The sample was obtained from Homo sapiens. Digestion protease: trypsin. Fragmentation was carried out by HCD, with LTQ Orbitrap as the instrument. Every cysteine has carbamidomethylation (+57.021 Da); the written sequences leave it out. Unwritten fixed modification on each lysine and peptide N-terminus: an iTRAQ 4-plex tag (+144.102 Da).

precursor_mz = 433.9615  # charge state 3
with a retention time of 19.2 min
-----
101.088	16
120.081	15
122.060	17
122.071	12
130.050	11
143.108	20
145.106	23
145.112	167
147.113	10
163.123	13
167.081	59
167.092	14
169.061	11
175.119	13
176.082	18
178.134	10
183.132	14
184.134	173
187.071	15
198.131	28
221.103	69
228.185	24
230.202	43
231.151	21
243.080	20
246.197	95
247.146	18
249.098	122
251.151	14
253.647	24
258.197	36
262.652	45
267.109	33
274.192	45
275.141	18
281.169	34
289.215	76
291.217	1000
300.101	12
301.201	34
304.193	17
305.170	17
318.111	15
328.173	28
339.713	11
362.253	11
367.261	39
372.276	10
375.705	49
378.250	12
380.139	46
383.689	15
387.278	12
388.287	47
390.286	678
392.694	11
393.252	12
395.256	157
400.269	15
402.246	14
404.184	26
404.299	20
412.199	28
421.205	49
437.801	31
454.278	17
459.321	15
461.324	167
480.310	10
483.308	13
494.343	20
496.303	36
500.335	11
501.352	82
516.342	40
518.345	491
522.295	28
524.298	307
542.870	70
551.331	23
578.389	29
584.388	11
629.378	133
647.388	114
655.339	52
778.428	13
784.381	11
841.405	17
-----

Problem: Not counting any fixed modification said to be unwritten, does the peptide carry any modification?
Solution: No, nothing to report.

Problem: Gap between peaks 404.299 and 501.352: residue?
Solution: Observed difference: 97.053. Matching residue: proline (P). Residue mass: 97.053.

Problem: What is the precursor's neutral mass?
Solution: It comes to 1298.863 Da, via (m/z − 1.00728) × 3.

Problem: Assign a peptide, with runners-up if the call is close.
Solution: APLTKPLK, probability 99%

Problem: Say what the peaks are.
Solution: y1-NH3 274.19; y1 291.22; y4^2 387.28; b5^2 400.27; y2 404.30; y5^2 437.80; y6^2 494.34; y3 501.35; y7^2 542.87; internal PLTK 584.39